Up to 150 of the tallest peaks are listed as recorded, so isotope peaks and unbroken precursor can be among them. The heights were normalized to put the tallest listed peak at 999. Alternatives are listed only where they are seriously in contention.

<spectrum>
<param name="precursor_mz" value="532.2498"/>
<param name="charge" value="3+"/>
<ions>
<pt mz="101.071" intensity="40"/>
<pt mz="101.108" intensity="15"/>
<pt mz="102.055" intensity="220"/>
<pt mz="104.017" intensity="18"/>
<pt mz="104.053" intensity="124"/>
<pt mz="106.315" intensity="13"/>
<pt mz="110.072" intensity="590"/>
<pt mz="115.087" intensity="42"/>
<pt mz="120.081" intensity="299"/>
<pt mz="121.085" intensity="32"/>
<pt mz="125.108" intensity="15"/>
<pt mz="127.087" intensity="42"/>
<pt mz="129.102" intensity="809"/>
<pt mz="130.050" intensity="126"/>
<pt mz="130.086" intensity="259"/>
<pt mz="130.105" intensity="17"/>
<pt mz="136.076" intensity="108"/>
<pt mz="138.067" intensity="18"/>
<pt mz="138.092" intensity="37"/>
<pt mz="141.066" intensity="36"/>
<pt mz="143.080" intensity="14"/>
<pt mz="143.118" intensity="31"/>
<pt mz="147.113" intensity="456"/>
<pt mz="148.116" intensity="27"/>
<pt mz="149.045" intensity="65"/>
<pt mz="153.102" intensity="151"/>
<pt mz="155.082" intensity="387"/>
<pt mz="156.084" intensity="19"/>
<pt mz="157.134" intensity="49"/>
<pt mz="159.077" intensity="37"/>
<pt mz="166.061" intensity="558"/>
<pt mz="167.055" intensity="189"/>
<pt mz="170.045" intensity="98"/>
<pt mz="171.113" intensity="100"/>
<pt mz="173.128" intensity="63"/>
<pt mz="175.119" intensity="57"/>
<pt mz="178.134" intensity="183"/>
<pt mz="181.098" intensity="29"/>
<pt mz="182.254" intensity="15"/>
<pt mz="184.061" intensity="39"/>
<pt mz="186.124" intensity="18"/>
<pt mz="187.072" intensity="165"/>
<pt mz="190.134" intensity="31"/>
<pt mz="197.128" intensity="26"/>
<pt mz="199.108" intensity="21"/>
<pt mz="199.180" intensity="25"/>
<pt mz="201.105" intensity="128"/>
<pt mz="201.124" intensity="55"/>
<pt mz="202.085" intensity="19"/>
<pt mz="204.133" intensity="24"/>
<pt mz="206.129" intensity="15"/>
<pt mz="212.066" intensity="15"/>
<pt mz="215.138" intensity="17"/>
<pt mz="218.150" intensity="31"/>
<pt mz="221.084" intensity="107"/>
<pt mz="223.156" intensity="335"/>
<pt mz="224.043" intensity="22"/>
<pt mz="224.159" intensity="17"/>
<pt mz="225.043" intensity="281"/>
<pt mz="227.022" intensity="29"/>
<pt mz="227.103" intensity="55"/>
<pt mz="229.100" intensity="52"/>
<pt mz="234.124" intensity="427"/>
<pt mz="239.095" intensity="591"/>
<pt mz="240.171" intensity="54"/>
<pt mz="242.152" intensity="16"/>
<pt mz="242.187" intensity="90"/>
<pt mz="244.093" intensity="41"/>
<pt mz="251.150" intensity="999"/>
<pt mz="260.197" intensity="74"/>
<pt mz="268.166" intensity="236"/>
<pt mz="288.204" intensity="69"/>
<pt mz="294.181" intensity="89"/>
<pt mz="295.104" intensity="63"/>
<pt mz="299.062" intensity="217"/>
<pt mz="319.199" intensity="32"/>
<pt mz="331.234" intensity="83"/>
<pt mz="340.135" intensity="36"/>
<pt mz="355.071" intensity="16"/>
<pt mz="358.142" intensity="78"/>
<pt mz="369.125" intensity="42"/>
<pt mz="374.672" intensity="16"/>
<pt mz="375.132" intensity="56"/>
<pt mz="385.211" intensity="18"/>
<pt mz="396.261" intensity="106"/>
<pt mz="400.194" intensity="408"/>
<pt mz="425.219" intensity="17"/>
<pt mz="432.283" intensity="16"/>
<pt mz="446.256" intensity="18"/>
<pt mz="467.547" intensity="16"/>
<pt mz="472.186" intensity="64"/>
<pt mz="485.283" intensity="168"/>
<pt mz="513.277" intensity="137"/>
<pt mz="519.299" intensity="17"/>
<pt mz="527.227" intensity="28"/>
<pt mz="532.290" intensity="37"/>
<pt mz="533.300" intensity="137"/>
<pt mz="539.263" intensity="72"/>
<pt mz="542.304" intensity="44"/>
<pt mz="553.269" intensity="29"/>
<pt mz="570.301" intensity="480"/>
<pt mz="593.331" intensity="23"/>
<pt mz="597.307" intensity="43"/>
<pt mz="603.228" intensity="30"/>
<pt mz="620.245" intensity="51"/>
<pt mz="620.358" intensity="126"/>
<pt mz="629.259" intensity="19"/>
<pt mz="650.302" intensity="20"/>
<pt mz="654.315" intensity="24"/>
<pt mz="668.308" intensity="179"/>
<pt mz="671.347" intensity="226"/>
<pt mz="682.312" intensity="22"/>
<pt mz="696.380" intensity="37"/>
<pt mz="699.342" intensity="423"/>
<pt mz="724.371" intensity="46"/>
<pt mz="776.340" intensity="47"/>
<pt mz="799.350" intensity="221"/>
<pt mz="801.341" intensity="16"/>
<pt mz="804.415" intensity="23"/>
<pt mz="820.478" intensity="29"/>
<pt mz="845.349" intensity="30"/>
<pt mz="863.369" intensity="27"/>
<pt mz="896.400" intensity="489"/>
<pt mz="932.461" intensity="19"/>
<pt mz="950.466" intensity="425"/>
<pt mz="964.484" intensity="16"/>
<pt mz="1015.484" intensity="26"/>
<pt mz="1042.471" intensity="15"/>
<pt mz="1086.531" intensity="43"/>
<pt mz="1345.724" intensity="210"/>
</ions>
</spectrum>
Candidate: RENLGEPMENMFK, 99%
Calculated monoisotopic mass: 1593.7279 Da | Precursor error: -0.2 ppm | Cleavages seen: 10 of 12 | Source protein: UDP-N-acetylglucosamine 2-epimerase (mnaA, P39131) | Protein positions: 209-221 | Order taken from the database: R1-N3
Ions assigned:
101.108	imm. K
102.055	imm. E
104.053	imm. M
120.081	imm. F
121.085	imm. F isotope
129.102	y1-H2O
130.086	y1-NH3
130.105	y1-H2O isotope
147.113	y1
148.116	y1 isotope
294.181	y2
340.135	internal EPM-H2O
358.142	internal EPM
375.132	internal MEN
400.194	b3
425.219	y3
472.186	internal PMEN
485.283	a4
513.277	b4
539.263	y4
542.304	a5
553.269	b5-NH3
570.301	b5
603.228	internal PMENM
650.302	y5-H2O
668.308	y5
671.347	a6
682.312	b6-NH3
699.342	b6
799.350	y6
896.400	y7

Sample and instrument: Species of origin: Bacillus subtilis subsp. subtilis str. 168. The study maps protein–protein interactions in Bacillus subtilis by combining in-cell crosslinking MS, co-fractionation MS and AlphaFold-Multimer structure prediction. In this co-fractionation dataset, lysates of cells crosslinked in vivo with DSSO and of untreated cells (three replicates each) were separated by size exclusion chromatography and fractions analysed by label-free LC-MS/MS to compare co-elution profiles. Sample details: strain: 168. The proteins had been digested by trypsin. Note that the instrument was Q Exactive.